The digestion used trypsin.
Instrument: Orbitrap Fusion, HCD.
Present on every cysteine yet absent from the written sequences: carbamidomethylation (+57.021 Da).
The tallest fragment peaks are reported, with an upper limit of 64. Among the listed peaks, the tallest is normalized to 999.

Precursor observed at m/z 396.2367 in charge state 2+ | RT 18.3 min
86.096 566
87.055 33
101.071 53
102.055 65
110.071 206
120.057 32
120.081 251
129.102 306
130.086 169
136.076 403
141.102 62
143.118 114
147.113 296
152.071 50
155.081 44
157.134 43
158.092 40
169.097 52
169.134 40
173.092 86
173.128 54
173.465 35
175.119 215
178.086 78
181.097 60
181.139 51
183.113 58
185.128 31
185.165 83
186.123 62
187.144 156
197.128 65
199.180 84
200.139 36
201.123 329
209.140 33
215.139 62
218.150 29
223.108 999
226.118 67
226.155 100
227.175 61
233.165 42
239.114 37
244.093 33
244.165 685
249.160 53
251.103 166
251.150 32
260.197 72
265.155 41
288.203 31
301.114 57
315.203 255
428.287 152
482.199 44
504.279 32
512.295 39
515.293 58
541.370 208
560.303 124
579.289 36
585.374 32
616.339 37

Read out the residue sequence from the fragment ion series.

Precursor m/z 396.2367, charge 2+, neutral mass 790.459 Da.

y-ion series, C-terminus onward, starting at 19.018 (water plus a proton):
y1 147.113: +128.095 = K
y2 244.165: +97.052 = P
y3 315.203: +71.038 = A
y4 428.287: +113.084 = L/I
y5 541.370: +113.083 = L/I
From the final y ion to the whole peptide (MH+): 250.10 = a gap that could be S + Y

That gives (250.10 Da)LLAPK; these steps do not settle the rest. L = Leu or Ile.

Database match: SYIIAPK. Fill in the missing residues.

250.10 = SY (calculated 250.095)
Total: 790.459 Da calculated, 790.459 Da from the precursor.

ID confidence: 0.99
Explained peaks: 86.096 [imm(L/I)]; 129.102 [y1-H2O]; 130.086 [y1-NH3]; 136.076 [imm(Y)]; 141.102 [int AP-CO]; 147.113 [y1]; 157.134 [int IA-CO]; 169.097 [int AP]; 185.128 [int IA]; 199.180 [int II-CO]; 223.108 [a2]; 226.155 [y2-H2O]; 227.175 [int II]; 244.165 [y2]; 251.103 [b2]; 315.203 [y3]; 428.287 [y4]; 541.370 [y5]